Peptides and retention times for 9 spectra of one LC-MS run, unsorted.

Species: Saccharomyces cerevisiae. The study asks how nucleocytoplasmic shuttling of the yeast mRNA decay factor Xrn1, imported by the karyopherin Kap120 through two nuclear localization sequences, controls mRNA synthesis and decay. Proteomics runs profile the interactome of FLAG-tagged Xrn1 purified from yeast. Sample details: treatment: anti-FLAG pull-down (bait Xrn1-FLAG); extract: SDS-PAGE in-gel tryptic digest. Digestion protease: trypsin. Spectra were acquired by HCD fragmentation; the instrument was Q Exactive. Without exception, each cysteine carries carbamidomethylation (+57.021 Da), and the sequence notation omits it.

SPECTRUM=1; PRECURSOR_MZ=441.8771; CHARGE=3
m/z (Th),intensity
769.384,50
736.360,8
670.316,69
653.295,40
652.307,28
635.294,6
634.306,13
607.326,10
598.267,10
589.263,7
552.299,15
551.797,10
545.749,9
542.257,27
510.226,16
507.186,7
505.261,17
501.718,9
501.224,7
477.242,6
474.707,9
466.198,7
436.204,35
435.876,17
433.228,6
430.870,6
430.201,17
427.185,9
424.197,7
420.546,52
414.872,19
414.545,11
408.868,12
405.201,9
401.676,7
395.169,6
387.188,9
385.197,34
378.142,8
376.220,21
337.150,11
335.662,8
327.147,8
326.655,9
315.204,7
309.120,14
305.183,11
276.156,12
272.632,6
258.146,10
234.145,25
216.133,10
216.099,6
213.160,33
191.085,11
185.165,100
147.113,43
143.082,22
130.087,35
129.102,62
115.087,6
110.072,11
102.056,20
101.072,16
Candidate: KRM[+15.9949]EEEEAASK
Confidence: almost certain
Fragment annotation: {"147.113": "y1", "234.145": "y2", "305.183": "y3", "376.220": "y4", "505.261": "y5", "634.306": "y6", "598.267": "y10 2+", "474.707": "b7 2+", "510.226": "b8 2+", "545.749": "b9 2+", "589.263": "b10 2+", "129.102": "y1-H2O", "130.087": "y1-NH3", "216.133": "y2-H2O", "272.632": "b4-NH3 2+", "337.150": "b5-NH3 2+", "401.676": "b6-NH3 2+", "466.198": "b7-NH3 2+", "501.224": "b8-H2O 2+", "501.718": "b8-NH3 2+", "420.546": "p-CH4SO 3+", "435.876": "p-H2O 3+", "436.204": "p-NH3 3+", "102.056": "E immonium"}
Another precursor seems to contribute: IVQHEEK/2 at m/z 441.74, with b2 213.160, y2 276.156, y3 405.201, y4 542.257, y5 670.316, b6 736.360, y6 769.384
Retention time: 41.6 min

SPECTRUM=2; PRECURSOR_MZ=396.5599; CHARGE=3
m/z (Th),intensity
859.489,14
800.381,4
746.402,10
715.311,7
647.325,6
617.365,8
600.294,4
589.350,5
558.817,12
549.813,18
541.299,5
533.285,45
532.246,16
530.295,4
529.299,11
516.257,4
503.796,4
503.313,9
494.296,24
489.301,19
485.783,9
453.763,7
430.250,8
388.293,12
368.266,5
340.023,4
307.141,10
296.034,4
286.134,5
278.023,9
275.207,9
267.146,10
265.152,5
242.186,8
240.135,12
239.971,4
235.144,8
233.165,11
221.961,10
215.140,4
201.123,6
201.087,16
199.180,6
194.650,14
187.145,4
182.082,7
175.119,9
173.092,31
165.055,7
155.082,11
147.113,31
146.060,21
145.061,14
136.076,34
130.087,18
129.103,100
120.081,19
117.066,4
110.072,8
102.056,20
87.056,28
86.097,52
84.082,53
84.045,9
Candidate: AEKLENDLKK
Confidence: almost certain
Fragment annotation: {"147.113": "y1", "275.207": "y2", "388.293": "y3", "194.650": "y3 2+", "503.313": "y4", "617.365": "y5", "746.402": "y6", "859.489": "y7", "430.250": "y7 2+", "494.296": "y8 2+", "558.817": "y9 2+", "201.087": "b2", "800.381": "b7", "129.103": "y1-H2O", "130.087": "y1-NH3", "485.783": "y8-NH3 2+", "549.813": "y9-H2O 2+", "173.092": "a2", "84.045": "E-H2O immonium", "84.082": "K-NH3 immonium", "86.097": "L/I immonium", "87.056": "N immonium", "102.056": "E immonium"}
Retention time: 50.6 min

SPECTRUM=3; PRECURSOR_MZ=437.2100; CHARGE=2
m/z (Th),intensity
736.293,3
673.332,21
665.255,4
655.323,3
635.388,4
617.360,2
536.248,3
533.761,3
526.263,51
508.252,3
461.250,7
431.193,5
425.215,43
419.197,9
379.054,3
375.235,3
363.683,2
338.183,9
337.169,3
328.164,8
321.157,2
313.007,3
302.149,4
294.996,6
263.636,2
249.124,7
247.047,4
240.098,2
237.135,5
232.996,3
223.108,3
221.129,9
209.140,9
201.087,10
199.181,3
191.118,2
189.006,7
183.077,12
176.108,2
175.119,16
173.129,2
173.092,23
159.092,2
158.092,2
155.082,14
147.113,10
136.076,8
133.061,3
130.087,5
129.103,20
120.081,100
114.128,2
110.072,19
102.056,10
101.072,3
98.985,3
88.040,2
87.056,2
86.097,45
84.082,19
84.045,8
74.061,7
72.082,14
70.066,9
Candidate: EAFTSYR
Confidence: almost certain
Fragment annotation: {"175.119": "y1", "338.183": "y2", "425.215": "y3", "526.263": "y4", "263.636": "y4 2+", "673.332": "y5", "337.169": "y5 2+", "201.087": "b2", "158.092": "y1-NH3", "321.157": "y2-NH3", "508.252": "y4-H2O", "655.323": "y5-H2O", "328.164": "y5-H2O 2+", "363.683": "y6-H2O 2+", "183.077": "b2-H2O", "431.193": "b4-H2O", "102.056": "a1", "173.092": "a2", "221.129": "internal-FT-CO", "249.124": "internal-FT", "74.061": "T immonium", "84.045": "E-H2O immonium", "120.081": "F immonium", "136.076": "Y immonium"}
Retention time: 64.6 min

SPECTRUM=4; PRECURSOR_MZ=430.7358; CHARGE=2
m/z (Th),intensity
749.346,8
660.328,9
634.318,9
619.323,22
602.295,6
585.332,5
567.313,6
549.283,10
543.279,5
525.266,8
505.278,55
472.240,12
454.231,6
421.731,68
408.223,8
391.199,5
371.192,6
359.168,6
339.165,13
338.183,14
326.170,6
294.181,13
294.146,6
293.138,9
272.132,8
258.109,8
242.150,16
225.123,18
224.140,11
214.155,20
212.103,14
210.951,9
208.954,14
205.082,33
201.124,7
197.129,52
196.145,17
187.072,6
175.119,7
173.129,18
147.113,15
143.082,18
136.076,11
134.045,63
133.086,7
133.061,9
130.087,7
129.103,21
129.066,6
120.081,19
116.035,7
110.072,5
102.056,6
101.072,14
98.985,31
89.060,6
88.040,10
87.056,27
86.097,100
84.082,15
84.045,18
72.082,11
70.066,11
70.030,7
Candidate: QLNPNFK
Confidence: almost certain
Fragment annotation: {"147.113": "y1", "294.181": "y2", "408.223": "y3", "505.278": "y4", "619.323": "y5", "242.150": "b2", "129.103": "y1-H2O", "130.087": "y1-NH3", "391.199": "y3-NH3", "602.295": "y5-NH3", "224.140": "b2-H2O", "225.123": "b2-NH3", "338.183": "b3-H2O", "339.165": "b3-NH3", "549.283": "b5-H2O", "101.072": "a1", "214.155": "a2", "421.731": "p-H2O 2+", "212.103": "internal-NP", "70.066": "P immonium", "84.045": "Q-NH3 immonium", "84.082": "K-NH3 immonium", "86.097": "L/I immonium", "87.056": "N immonium", "120.081": "F immonium"}
Retention time: 63.0 min

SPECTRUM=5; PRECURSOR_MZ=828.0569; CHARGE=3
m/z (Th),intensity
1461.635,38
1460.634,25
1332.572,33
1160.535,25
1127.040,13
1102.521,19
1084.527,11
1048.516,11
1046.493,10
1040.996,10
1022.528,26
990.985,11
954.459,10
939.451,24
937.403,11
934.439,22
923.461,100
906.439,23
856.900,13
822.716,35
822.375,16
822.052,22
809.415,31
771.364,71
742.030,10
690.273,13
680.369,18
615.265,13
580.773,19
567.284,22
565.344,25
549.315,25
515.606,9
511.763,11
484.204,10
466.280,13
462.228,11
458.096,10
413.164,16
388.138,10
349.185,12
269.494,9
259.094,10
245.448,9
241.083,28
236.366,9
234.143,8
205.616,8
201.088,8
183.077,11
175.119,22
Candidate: [+42.0106]-SEENLRPAYDDQVNEDVYKR
Confidence: almost certain
Fragment annotation: {"175.119": "y1", "466.280": "y3", "565.344": "y4", "680.369": "y5", "809.415": "y6", "923.461": "y7", "462.228": "y7 2+", "1022.528": "y8", "511.763": "y8 2+", "934.439": "y15 2+", "990.985": "y16 2+", "742.030": "y18 3+", "259.094": "b2", "388.138": "b3", "615.265": "b5", "771.364": "b6", "939.451": "b8", "1102.521": "b9", "1332.572": "b11", "1460.634": "b12", "906.439": "y7-NH3", "567.284": "y9-NH3 2+", "241.083": "b2-H2O", "1084.527": "b9-H2O", "822.052": "p-H2O 3+", "822.375": "p-NH3 3+", "690.273": "internal-PAYDDQ", "822.716": "p-NH3 3+ 13C", "1461.635": "b12 13C"}
Retention time: 76.3 min

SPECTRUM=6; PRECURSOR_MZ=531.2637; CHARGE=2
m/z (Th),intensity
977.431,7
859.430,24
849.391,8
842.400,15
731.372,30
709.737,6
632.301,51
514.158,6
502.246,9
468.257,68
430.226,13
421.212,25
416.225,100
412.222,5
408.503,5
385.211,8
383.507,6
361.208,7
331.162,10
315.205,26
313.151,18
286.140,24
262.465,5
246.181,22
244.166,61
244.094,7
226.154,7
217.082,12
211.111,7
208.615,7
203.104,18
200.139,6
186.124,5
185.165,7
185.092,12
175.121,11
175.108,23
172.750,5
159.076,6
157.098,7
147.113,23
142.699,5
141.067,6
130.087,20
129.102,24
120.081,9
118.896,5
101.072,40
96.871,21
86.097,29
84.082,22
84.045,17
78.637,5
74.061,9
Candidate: TTQVTDPSGR
Confidence: almost certain
Fragment annotation: {"175.121": "y1", "416.225": "y4", "632.301": "y6", "731.372": "y7", "859.430": "y8", "203.104": "b2", "331.162": "b3", "430.226": "b4", "842.400": "y8-NH3", "421.212": "y8-H2O 2+", "185.092": "b2-H2O", "313.151": "b3-H2O", "412.222": "b4-H2O", "74.061": "a1", "175.108": "a2", "84.045": "Q-NH3 immonium", "101.072": "Q immonium"}
Retention time: 47.0 min

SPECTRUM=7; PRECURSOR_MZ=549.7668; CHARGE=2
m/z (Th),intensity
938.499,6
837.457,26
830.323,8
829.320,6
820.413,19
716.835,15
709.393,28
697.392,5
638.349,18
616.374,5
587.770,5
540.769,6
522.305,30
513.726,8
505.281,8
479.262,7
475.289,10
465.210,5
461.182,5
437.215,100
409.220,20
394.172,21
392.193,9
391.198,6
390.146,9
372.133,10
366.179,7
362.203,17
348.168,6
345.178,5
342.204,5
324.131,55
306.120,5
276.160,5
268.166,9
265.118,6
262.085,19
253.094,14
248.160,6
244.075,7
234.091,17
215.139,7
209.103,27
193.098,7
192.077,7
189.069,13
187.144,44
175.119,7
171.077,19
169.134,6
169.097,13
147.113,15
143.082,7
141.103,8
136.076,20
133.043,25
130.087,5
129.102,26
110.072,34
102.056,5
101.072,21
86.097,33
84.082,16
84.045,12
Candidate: CTQAYLNTK
Confidence: almost certain
Fragment annotation: {"147.113": "y1", "248.160": "y2", "362.203": "y3", "475.289": "y4", "638.349": "y5", "709.393": "y6", "837.457": "y7", "938.499": "y8", "262.085": "b2", "390.146": "b3", "461.182": "b4", "129.102": "y1-H2O", "130.087": "y1-NH3", "345.178": "y3-NH3", "820.413": "y7-NH3", "244.075": "b2-H2O", "372.133": "b3-H2O", "133.043": "a1", "234.091": "a2", "540.769": "p-H2O 2+", "391.198": "internal-YLN", "84.045": "Q-NH3 immonium", "84.082": "K-NH3 immonium", "86.097": "L/I immonium", "101.072": "Q immonium", "136.076": "Y immonium"}
Retention time: 58.4 min

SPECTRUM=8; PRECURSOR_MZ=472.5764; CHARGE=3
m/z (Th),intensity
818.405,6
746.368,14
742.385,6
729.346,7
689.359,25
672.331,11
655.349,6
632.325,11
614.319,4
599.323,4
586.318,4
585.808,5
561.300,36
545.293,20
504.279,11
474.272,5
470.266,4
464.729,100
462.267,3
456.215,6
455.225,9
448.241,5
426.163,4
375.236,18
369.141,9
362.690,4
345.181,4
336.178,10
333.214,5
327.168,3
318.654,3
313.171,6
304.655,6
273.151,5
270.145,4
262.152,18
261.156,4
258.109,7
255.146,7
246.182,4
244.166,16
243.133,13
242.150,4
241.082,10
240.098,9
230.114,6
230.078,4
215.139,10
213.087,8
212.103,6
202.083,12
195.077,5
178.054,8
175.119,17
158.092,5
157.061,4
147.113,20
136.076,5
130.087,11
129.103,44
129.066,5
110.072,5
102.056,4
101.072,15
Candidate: LKDNQANSPDSVK
Confidence: almost certain
Fragment annotation: {"147.113": "y1", "246.182": "y2", "333.214": "y3", "448.241": "y4", "545.293": "y5", "273.151": "y5 2+", "632.325": "y6", "746.368": "y7", "129.103": "y1-H2O", "130.087": "y1-NH3", "614.319": "y6-H2O", "729.346": "y7-NH3", "327.168": "b6-NH3 2+", "101.072": "Q immonium"}
Retention time: 45.2 min

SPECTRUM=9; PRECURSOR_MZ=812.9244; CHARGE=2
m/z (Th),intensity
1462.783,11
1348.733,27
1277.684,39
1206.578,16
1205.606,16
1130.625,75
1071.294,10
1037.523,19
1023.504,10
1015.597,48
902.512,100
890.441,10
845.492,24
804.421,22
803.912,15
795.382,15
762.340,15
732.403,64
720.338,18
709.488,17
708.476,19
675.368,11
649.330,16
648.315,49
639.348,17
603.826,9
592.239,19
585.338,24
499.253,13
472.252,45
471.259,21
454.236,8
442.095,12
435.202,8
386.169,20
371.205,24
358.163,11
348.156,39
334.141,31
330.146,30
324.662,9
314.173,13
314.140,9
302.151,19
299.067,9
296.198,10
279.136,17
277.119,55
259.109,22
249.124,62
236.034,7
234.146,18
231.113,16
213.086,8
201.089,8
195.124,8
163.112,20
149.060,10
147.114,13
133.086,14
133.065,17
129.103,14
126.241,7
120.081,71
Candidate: EFAFDLGLFITHSK
Confidence: almost certain
Fragment annotation: {"147.114": "y1", "234.146": "y2", "371.205": "y3", "472.252": "y4", "585.338": "y5", "732.403": "y6", "845.492": "y7", "902.512": "y8", "1015.597": "y9", "1130.625": "y10", "1277.684": "y11", "639.348": "y11 2+", "1348.733": "y12", "277.119": "b2", "348.156": "b3", "129.103": "y1-H2O", "259.109": "b2-H2O", "330.146": "b3-H2O", "592.239": "b5-H2O", "762.340": "b7-H2O", "249.124": "a2", "803.912": "p-H2O 2+", "334.141": "internal-AFD", "120.081": "F immonium"}
Retention time: 107.3 min